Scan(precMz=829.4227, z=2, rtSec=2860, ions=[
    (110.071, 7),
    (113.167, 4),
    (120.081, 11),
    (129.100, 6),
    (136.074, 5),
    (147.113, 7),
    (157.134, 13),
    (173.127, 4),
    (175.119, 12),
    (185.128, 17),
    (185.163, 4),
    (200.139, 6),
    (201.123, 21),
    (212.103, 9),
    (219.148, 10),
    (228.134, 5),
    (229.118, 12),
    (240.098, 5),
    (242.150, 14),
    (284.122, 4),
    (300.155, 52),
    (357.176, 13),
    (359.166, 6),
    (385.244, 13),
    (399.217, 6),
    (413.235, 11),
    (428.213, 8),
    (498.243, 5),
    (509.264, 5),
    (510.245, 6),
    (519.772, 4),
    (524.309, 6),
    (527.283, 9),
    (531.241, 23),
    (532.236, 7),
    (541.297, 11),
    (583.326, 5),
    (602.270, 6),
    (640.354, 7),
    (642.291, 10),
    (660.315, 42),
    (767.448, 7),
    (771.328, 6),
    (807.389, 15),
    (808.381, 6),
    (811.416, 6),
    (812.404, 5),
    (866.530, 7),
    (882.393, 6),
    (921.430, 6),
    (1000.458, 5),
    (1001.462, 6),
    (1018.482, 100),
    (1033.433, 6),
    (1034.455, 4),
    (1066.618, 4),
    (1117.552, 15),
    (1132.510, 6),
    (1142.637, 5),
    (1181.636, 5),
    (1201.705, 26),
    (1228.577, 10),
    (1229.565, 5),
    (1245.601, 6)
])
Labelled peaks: y1 147.113 | y6 660.315 | y7 807.389 | y8 921.430 | y9 1018.482 | y10 1117.552 | y11 1245.601 | b2 185.128 | b3 300.155 | b4 413.235 | b5 541.297 | y1-H2O 129.100 | y9-H2O 1000.458 | y9-NH3 1001.462 | y11-NH3 1228.577 | a2 157.134 | a4 385.244 | internal QV-CO 200.139 | internal LD-CO 201.123 | internal PN 212.103 | internal QV 228.134 | internal LD 229.118 | internal IQ 242.150 | internal PAD 284.122 | internal DIQ 357.176 | internal PNFPAD 642.291 | imm. F 120.081
Candidate peptides: {"ALDIQVPNFPADETK": 0.99}
Molecular formula: C74H116N18O25 | Calculated monoisotopic mass: 1656.8359 Da | Cleavages seen: 9 of 14 | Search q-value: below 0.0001 | Species: Bos taurus | Precursor neutral mass: 1656.831 Da

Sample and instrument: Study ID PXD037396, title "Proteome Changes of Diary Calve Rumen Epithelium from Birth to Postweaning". Taxon: Bos taurus. Cleaved with trypsin. Peptides were fragmented with HCD and the spectra were recorded on Q Exactive HF.